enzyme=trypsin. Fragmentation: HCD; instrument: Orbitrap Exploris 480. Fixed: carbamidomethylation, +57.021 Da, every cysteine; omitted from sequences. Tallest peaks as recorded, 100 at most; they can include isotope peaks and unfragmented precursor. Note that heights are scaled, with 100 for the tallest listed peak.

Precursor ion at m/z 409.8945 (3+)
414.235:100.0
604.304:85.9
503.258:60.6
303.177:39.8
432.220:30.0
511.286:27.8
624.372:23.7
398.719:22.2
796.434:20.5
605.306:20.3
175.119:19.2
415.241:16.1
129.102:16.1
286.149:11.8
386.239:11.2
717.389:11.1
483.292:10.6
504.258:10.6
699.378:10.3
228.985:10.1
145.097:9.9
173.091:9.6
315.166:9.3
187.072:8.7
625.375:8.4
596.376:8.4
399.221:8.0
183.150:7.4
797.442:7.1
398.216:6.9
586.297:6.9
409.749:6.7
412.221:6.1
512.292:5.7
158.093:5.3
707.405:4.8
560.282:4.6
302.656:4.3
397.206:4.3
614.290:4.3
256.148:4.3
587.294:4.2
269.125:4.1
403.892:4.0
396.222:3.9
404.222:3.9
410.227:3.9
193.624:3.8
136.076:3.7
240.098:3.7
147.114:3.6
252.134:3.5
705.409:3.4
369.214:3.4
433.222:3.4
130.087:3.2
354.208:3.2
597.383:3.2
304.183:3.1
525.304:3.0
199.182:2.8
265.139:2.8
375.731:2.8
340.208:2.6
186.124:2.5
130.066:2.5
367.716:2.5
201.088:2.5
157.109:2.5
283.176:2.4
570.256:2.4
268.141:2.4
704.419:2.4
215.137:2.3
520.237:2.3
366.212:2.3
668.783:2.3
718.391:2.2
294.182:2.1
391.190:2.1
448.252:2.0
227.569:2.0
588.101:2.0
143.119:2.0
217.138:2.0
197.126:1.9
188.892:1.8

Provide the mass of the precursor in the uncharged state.
A neutral mass of 1226.662 Da follows from (m/z − 1.00728) × 3.

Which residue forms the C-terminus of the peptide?
It is arginine (R).

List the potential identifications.
KGELPVTAEQR
Confidence: confident
Competing matches: none found

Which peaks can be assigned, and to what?
145.097 → internal TA-CO
157.109 → y1-H2O
158.093 → y1-NH3
173.091 → internal TA
175.119 → y1
186.124 → b2
187.072 → internal GE
201.088 → internal AE
252.134 → y4++
286.149 → y2-NH3
302.656 → y5++
303.177 → y2
304.183 → y2 M+1
315.166 → b3
354.208 → b7-H2O++
369.214 → internal PVTA
397.206 → internal GELP
403.892 → parent-H2O+++
432.220 → y3
433.222 → y3 M+1
448.252 → y8-H2O++
503.258 → y4
504.258 → y4 M+1
525.304 → b5
586.297 → y5-H2O
596.376 → a6
597.383 → a6 M+1
604.304 → y5
605.306 → y5 M+1
624.372 → b6
625.375 → b6 M+1
707.405 → b7-H2O